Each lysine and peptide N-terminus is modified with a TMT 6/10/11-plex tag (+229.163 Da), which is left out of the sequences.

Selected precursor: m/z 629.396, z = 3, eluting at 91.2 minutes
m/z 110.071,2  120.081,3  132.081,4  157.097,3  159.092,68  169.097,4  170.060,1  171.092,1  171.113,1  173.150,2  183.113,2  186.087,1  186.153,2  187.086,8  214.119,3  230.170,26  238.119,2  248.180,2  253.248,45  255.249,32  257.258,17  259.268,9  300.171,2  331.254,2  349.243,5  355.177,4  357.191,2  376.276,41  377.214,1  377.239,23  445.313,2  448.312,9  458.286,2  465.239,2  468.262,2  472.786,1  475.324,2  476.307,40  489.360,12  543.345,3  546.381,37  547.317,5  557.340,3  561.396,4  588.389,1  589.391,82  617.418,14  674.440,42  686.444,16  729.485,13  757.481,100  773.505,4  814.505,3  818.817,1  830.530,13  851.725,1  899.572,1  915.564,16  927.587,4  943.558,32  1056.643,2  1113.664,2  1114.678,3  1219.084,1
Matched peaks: {"376.276": "y1 +K", "489.360": "y2 +L", "546.381": "y3 +G", "617.418": "y4 +A", "674.440": "y5 +G", "773.505": "y6 +V", "830.530": "y7 +G", "377.239": "b1 +F", "476.307": "b2 +V", "589.391": "b3 +L", "686.444": "b4 +P", "757.481": "b5 +A", "943.558": "b6 +W", "1056.643": "b7 +L", "1113.664": "b8 +G", "349.243": "a1", "448.312": "a2", "561.396": "a3", "729.485": "a5", "915.564": "a6", "157.097": "internal GV", "169.097": "internal PA", "171.113": "internal LG", "186.087": "internal GAG", "214.119": "internal GVG", "300.171": "internal WL", "355.177": "internal PAW", "357.191": "internal WLG", "468.262": "internal LPAW", "120.081": "immonium F", "159.092": "immonium W", "230.170": "tag ion"}
Matches: {"FVLPAWLGVGAGLK": 0.99}
Modifications: only the fixed ones | Formula: C87[13C]8H150N18[15N]2O19 | Theoretical neutral mass: 1885.1595 Da | Backbone bonds with an ion: 13 of 13 | Precursor neutral mass: 1885.166 Da | Stretches of unproven order: none

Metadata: This sample is of Lathyrus oleraceus subsp. oleraceus origin. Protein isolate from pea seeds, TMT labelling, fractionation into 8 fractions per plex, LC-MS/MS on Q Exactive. Experimental condition: material: seed protein isolate. Digested with trypsin. Tandem mass spectra were obtained on Q Exactive.